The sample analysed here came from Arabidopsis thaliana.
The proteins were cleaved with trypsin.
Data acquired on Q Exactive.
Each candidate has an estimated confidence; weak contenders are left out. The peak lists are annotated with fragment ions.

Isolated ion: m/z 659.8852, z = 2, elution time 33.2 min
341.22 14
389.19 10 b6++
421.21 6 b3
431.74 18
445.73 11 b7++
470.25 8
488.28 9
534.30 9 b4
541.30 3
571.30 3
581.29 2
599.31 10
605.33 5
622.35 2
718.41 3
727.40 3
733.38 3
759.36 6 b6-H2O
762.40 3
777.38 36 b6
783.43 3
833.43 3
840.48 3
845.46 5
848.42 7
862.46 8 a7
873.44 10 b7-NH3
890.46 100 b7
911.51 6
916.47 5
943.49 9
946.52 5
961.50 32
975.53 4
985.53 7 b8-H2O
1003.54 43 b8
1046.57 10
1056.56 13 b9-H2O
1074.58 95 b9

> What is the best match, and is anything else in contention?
{"YKELQDIIAIL": "confident"}

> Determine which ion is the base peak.
The ion b7 accounts for m/z 890.46: the first 7 residues (YKELQDI), charge 1+.